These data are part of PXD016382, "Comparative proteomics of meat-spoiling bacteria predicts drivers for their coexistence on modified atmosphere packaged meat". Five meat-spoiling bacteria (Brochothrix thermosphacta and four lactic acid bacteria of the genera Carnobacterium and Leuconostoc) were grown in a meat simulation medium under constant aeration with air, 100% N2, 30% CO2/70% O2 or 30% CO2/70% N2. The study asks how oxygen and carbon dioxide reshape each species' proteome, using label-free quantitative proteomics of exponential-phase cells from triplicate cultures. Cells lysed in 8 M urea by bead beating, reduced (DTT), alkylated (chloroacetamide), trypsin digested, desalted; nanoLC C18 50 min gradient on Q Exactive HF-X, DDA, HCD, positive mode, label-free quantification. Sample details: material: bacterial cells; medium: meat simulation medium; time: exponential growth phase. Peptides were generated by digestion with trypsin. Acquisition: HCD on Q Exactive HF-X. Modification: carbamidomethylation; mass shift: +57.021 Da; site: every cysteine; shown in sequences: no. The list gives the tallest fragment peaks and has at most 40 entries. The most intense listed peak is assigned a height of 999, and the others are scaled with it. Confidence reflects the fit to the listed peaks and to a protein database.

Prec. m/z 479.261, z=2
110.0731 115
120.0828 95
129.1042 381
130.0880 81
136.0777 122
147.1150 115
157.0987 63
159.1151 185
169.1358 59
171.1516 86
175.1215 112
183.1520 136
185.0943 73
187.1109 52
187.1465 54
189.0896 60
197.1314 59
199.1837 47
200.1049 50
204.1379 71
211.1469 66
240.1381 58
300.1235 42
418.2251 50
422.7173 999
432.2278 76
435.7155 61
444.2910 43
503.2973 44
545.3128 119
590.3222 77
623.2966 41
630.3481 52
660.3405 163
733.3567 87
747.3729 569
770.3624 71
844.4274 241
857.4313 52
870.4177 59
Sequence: LPSDIQER [high, 99%]
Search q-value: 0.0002
Protein's organism: Carnobacterium maltaromaticum
Precursor neutral mass: 956.507 Da
Order taken from the database: Q6-E7
Annotated peaks: [(175.12, "y1"), (432.23, "y3"), (545.31, "y4"), (660.34, "y5"), (747.37, "y6"), (844.43, "y7"), (422.72, "y7++"), (211.15, "b2"), (183.15, "a2"), (157.10, "internal PS-CO"), (185.09, "internal PS"), (300.12, "internal PSD")]